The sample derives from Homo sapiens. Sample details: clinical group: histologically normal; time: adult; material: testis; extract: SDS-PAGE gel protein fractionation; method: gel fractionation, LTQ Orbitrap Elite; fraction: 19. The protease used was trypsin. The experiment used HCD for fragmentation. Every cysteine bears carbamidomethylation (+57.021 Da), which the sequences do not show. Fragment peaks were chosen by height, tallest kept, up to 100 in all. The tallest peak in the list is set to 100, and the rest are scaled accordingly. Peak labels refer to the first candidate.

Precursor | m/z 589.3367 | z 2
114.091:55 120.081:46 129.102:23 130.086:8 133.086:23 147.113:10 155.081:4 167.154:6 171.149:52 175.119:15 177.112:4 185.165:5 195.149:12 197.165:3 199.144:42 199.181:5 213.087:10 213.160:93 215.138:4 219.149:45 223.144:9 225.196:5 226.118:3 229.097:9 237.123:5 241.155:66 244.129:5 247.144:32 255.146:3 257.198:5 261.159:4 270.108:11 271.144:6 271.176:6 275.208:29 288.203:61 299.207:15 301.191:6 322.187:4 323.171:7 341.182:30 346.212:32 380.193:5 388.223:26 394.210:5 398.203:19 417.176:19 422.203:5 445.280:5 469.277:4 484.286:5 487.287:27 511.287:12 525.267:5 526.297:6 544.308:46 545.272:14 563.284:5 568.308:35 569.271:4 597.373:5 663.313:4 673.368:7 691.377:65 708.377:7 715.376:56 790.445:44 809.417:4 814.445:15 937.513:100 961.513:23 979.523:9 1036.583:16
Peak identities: y8 = 937.513, a2 = 213.160, b2 = 241.155, b6 = 691.377, a1 = 114.091, imm(F) = 120.081, y5 = 544.308, internal VF-28 = 219.149, y7 = 790.445, internal VF = 247.144, internal VFV = 346.212, internal PDK = 341.182, y2 = 275.208, b4 = 487.287, b3 = 388.223, y1-18 = 129.102, internal FGPD = 417.176, internal GPDK = 398.203, y9 = 1036.583, internal GPD = 270.108, y1 = 147.113, internal PD = 213.087, b2-18 = 223.144, y1-17 = 130.086, b6-18 = 673.368, y5-18 = 526.297, y2-18 = 257.198, internal FVF = 394.210, internal DK = 244.129, internal GP = 155.081, b4-18 = 469.277
Peptide matches:
#1 [Acetyl]-VVFVFGPDKK, very strong, 99%
Chemical formula: C58H88N12O14
Theoretical neutral mass: 1176.6543 Da
Matched intensity: 63%
Cleavages seen: 8 of 9
Observed mass: 1176.659 Da